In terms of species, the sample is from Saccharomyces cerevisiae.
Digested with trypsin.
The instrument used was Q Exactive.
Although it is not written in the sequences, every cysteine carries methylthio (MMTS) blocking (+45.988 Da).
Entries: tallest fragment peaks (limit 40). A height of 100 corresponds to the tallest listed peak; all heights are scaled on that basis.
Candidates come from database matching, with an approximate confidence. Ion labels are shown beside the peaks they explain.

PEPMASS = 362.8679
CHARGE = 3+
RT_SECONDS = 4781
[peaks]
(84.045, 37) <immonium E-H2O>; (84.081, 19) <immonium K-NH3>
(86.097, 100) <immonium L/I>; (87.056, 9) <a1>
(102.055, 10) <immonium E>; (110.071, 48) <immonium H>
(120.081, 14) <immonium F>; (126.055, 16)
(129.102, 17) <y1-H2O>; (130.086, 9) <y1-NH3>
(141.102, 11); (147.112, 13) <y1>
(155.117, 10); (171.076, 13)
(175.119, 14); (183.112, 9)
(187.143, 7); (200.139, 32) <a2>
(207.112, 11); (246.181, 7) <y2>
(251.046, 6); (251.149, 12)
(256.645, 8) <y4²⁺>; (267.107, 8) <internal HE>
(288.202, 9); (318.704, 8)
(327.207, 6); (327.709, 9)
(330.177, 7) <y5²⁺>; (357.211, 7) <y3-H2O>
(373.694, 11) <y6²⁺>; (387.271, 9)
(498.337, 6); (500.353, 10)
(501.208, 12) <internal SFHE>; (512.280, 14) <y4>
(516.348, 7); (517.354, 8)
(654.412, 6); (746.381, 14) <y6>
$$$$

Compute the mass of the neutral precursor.
The expression (m/z − 1.00728) × 3 evaluates to 1085.582 Da.

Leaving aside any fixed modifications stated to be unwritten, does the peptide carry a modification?
No modifications to list.

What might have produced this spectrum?
NILSFHEVK (confident, 99%)

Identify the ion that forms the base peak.
The signal at m/z 86.097 is annotated immonium L/I: the immonium ion of leucine or isoleucine.

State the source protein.
Prolyl 3,4-dihydroxylase TPA1 (TPA1, P40032), residues 290 to 298.

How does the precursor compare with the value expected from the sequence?
The error is -4.7 ppm relative to the theoretical m/z of 362.8696.

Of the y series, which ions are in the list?
y1, y2, y4, y5 and y6.